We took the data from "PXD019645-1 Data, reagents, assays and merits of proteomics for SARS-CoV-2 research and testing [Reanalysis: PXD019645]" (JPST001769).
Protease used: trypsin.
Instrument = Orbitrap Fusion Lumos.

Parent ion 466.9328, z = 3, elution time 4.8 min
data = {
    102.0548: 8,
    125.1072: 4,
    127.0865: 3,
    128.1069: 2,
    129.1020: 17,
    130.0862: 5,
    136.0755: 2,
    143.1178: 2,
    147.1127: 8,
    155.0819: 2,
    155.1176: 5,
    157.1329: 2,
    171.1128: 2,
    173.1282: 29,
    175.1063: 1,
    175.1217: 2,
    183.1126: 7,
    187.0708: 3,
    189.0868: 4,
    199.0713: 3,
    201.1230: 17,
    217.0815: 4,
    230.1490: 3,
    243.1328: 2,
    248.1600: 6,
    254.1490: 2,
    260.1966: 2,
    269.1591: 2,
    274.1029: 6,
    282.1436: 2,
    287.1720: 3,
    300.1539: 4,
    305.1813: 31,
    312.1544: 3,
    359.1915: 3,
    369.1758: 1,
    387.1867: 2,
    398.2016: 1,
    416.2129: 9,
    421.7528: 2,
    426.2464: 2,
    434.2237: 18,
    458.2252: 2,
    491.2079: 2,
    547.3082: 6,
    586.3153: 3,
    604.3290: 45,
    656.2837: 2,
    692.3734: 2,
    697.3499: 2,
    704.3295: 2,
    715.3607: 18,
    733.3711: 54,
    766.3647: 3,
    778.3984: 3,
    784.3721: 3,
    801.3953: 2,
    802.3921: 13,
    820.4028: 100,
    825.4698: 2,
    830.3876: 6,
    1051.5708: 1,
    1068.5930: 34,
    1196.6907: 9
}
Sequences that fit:
- TTKPEFLRPGPR [very likely]
Mods: none
Explained intensity: 19%
Cleavages seen: 5 of 11
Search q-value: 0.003
Residues the ladder does not order: P4-E5, F6-R8, P9-P11
Peak assignments: E immonium (102.0548), a2+ (175.1063), y1+ (175.1217), y7++ (421.7528), y4+ (426.2464), b11-NH3++ (604.3290), y7-NH3+ (825.4698), y9-NH3+ (1051.5708), y9+ (1068.5930), y10+ (1196.6907)